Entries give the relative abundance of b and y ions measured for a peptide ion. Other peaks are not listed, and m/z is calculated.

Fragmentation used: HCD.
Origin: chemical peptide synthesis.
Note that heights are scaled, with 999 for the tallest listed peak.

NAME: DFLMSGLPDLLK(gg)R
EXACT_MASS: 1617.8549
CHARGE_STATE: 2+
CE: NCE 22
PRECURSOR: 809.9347
             m/z (Th)    relative abundance            Annotation
-----------------------------------------------------------------
              175.119                    50                    y1
              263.103                   130                    b2
              376.187                   300                    b3
              417.257                    50                    y2
              507.227                   100                    b4
              530.341                    40                    y3
              556.825                    30                 y9 2+
              594.259                    80                    b5
              622.345                   120                y10 2+
              643.425                    30                    y4
              651.281                   110                    b6
              678.887                   150                y11 2+
              752.421                    30                y12 2+
              758.452                    10                    y5
              764.365                   330                    b7
              855.505                   999                    y6
              968.589                    80                    y7
             1025.610                   210                    y8
             1089.529                    20                   b10
             1112.642                   340                    y9
             1202.613                    20                   b11
             1243.683                   120                   y10
             1356.767                    10                   y11
             1444.750                    30                   b12
END

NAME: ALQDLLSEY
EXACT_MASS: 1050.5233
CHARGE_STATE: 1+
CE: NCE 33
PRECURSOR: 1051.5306
             m/z (Th)    relative abundance            Annotation
-----------------------------------------------------------------
              182.081                    20                    y1
              185.128                   160                    b2
              311.124                    20                    y2
              313.187                   180                    b3
              398.156                    50                    y3
              428.214                   999                    b4
              511.240                    40                    y4
              541.298                   549                    b5
              624.324                    10                    y5
              654.382                   120                    b6
              739.351                    50                    y6
              741.414                    40                    b7
END

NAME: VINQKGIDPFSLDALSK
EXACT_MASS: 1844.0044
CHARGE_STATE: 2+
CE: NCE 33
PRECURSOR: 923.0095
             m/z (Th)    relative abundance            Annotation
-----------------------------------------------------------------
              147.113                   180                    y1
              213.160                   430                    b2
              234.145                   589                    y2
              327.203                   310                    b3
              347.229                   210                    y3
              418.266                   420                    y4
              455.261                   190                    b4
              483.274                    30                 b9 2+
              533.293                   310                    y5
              583.356                    60                    b5
              600.325                    40                b11 2+
              603.324                    20                y11 2+
              640.378                   200                    b6
              646.377                   120                    y6
              695.882                   140                y13 2+
              714.380                    50                b13 2+
              733.409                   170                    y7
              753.462                   130                    b7
              816.933                   100                y15 2+
              868.489                   340                    b8
              873.475                    40                y16 2+
              880.477                    40                    y8
              977.530                   999                    y9
             1092.557                   280                   y10
             1199.642                    30                   b11
             1205.641                    70                   y11
             1262.663                   490                   y12
             1390.758                   190                   y13
             1498.790                    30                   b14
END